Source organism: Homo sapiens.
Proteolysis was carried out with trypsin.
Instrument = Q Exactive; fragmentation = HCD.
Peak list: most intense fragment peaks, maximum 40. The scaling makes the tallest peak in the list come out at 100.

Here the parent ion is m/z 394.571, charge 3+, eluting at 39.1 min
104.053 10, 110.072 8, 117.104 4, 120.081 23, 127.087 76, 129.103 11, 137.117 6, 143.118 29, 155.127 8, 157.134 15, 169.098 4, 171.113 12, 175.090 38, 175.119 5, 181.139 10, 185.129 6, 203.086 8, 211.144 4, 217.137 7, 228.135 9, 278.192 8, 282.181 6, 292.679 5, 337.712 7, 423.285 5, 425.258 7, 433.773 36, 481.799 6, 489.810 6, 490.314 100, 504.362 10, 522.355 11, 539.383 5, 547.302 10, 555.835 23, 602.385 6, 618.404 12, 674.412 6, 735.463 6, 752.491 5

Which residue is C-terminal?
The residue is arginine (R).

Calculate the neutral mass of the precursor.
M = (m/z − 1.00728) × 3 = 1180.691 Da.

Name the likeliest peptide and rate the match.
{"AMLNNVVR[Label:13C(6)]PR[Label:13C(6)]": 0.99}

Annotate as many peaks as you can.
490.314 (y8 2+) | 175.090 (a2) | 433.773 (y7 2+) | 555.835 (y9 2+) | 522.355 (y4-NH3) | 104.053 (immonium M) | 181.139 (y1) | 228.135 (int LN) | 278.192 (y2) | 203.086 (b2) | 425.258 (y7-NH3 2+) | 481.799 (y8-NH3 2+) | 735.463 (y6-NH3) | 539.383 (y4) | 752.491 (y6) | 423.285 (y3-NH3)

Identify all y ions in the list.
y1, y2, y4, y6, y7, y8 and y9.

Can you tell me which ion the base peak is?
m/z 490.314, ion y8 2+, the last 8 residues (LNNVVRPR), charge 2+.

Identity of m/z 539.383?
The ion y4 gives the peak at m/z 539.383; it corresponds to the last 4 residues (VRPR), charge 1+.

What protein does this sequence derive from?
Protein HTATIP2 (HTATIP2, Q9BUP3), residues 209 to 218.